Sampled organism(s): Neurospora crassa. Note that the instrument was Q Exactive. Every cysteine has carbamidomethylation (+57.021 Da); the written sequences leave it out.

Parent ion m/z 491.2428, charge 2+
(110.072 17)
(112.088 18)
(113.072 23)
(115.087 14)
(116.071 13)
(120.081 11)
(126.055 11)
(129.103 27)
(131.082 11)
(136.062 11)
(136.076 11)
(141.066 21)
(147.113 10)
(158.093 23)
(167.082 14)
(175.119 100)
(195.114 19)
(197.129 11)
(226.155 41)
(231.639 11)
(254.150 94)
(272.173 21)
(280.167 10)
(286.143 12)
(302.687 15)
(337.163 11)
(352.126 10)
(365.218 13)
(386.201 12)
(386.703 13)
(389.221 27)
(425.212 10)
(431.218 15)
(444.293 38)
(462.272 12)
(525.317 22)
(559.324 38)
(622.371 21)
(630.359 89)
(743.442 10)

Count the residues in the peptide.
9 residues long.

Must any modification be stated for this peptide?
Yes. What should be reported: phosphorylation on S1.

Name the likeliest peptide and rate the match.
S(+79.97)AIADVVAR
Est. probability: 0.99
Next best: none found

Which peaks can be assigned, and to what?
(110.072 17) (unknown)
(112.088 18) (R-NH3 immonium)
(113.072 23) (unknown)
(115.087 14) (unknown)
(116.071 13) (unknown)
(120.081 11) (unknown)
(126.055 11) (unknown)
(129.103 27) (unknown)
(131.082 11) (unknown)
(136.062 11) (unknown)
(136.076 11) (unknown)
(141.066 21) (b2-H3PO4)
(147.113 10) (unknown)
(158.093 23) (y1-NH3)
(167.082 14) (unknown)
(175.119 100) (y1)
(195.114 19) (unknown)
(197.129 11) (unknown)
(226.155 41) (unknown)
(231.639 11) (unknown)
(254.150 94) (b3-H3PO4)
(272.173 21) (unknown)
(280.167 10) (y5++)
(286.143 12) (internal-ADV)
(302.687 15) (unknown)
(337.163 11) (unknown)
(352.126 10) (b3)
(365.218 13) (unknown)
(386.201 12) (unknown)
(386.703 13) (unknown)
(389.221 27) (unknown)
(425.212 10) (unknown)
(431.218 15) (unknown)
(444.293 38) (y4)
(462.272 12) (unknown)
(525.317 22) (unknown)
(559.324 38) (y5)
(622.371 21) (unknown)
(630.359 89) (y6)
(743.442 10) (y7)